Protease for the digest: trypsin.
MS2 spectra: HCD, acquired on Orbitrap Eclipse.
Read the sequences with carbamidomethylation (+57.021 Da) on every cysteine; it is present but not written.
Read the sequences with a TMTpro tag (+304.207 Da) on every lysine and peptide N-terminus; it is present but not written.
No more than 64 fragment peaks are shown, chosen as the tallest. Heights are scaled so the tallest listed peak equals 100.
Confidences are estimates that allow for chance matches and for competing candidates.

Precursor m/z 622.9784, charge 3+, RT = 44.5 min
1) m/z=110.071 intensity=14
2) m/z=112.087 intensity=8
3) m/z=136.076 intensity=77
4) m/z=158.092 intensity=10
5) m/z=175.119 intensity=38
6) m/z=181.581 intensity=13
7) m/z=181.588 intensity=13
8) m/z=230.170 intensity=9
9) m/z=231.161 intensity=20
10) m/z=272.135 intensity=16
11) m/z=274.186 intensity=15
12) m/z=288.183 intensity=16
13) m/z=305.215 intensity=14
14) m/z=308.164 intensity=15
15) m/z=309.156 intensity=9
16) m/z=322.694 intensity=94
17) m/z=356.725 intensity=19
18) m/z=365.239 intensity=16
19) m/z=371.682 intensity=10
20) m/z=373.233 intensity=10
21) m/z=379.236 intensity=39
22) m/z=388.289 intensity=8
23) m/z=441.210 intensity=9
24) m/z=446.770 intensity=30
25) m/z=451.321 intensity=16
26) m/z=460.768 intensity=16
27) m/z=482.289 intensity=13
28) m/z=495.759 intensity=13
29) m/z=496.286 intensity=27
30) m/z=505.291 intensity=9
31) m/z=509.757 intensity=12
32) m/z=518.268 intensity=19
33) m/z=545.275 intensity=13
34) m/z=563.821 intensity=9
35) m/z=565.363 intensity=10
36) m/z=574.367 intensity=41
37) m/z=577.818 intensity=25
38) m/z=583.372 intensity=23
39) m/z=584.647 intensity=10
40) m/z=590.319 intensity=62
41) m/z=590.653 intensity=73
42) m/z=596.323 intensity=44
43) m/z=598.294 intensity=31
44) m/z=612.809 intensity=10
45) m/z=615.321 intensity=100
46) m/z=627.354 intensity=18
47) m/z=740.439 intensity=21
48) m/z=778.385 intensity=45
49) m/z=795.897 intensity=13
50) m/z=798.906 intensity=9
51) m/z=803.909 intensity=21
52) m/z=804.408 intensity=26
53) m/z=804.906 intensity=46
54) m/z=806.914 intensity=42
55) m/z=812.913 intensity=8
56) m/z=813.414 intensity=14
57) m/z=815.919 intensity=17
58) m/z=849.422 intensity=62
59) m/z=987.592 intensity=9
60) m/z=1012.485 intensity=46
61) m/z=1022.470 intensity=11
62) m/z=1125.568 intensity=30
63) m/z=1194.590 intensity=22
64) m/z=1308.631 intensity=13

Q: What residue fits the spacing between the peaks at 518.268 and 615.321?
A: The gap amounts to 97.053; the matching residue is proline (P) at residue mass 97.053.

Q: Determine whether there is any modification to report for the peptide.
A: Yes, as follows: phosphorylation on S3.

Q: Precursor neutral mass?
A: 1865.913 Da = 3 × (m/z − 1.00728).

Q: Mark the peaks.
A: y1 = 175.119, y4 = 518.268, y5 = 615.321, y5^2+ = 308.164, y6 = 778.385, y7 = 849.422, y8 = 1012.485, y9 = 1125.568, b1^2+ = 231.161, b2^2+ = 288.183, b3^2+ = 371.682, b5^2+ = 509.757, b6^2+ = 545.275, y1-17 = 158.092, y2-17 = 272.135, y5-17 = 598.294, y10-98 = 1194.590, y11-98 = 1308.631, b3-98^2+ = 322.694, b4-98^2+ = 379.236, b5-98^2+ = 460.768, b6-98^2+ = 496.286, b7-98^2+ = 577.818, precursor-98^3+ = 590.319, internal-PTQN = 441.210, immonium R-17 = 112.087, immonium Y = 136.076, whole tag = 305.215, precursor-98^3+ M+1 = 590.653

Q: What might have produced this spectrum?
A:
#1 RNS[Phospho]LYAYPTQNR | firm

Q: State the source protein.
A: Ubiquitin carboxyl-terminal hydrolase 1, putative (PF3D7_0104300, Q8I296), residues 2993 to 3004.